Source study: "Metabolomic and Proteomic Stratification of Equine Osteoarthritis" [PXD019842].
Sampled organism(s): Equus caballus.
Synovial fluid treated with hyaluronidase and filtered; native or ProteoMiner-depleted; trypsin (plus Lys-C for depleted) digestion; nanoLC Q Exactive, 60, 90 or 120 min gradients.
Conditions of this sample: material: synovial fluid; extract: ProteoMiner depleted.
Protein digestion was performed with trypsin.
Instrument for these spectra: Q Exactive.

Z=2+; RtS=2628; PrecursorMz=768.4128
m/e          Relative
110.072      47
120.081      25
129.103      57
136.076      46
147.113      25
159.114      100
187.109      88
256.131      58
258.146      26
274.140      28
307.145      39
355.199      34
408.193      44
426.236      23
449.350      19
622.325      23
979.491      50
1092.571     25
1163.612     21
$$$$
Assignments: 147.113 [y(1) +K], 307.145 [y(2) +C[Carbamidomethyl]], 408.193 [y(3) +T], 622.325 [y(5) +TI], 979.491 [y(9)], 1092.571 [y(10) +L], 1163.612 [y(11) +A], 187.109 [b(2) +SV], 274.140 [b(3) +S], 129.103 [y(1)-H2O], 256.131 [b(3)-H2O], 355.199 [b(4)-H2O], 426.236 [b(5)-H2O], 159.114 [a(2)], 258.146 [internal-SVA]
Proposed peptide: SVSVALGQTATITC[Carbamidomethyl]K (prob. 0.99)
Formula: C64H114N18O23S
Explained intensity: 82%
Cleavages seen: 9 of 14
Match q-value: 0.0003
Residues the ladder does not order: S1-V2, G7-A10, T11-I12